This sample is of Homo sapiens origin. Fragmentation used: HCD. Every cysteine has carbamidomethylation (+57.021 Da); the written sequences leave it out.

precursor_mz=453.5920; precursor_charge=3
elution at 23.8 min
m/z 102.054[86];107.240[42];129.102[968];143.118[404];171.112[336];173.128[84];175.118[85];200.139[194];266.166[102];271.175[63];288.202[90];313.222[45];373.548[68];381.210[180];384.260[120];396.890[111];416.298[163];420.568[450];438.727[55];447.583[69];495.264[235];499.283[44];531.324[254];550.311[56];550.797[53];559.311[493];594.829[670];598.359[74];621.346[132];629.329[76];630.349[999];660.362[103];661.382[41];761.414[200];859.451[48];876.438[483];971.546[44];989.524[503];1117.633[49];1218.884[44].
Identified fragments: y1 +R = 175.118; y2 +L = 288.202; y3 +K = 416.298; y4 +D = 531.324; y4++ = 266.166; y5 +E = 660.362; y6 +T = 761.414; y6++ = 381.210; y7 +D = 876.438; y7++ = 438.727; y8 +L = 989.524; y8++ = 495.264; y9 +K = 1117.633; y9++ = 559.311; y10++ +A = 594.829; y10+++ = 396.890; y11++ +A = 630.349; y11+++ = 420.568; b2 +VA = 171.112; b6 = 598.359; y2-NH3 = 271.175; y3-NH3++ = 200.139; y9-H2O++ = 550.311; y9-NH3++ = 550.797; y11-H2O++ = 621.346; a2 = 143.118; parent-H2O+++ = 447.583; internal AKL = 313.222; internal AAKL = 384.260; imm E = 102.054
Proposed peptide: VAAKLDTEDKLR, 0.99
PTMs: none
Calculated mass: 1357.7565 Da
Mass error: -1.7 ppm
Share of listed intensity explained: 82%
Bond coverage: 11 of 11
Source protein: Angiotensinogen (AGT, P01019)
Protein's organism: Homo sapiens
Measured neutral mass: 1357.754 Da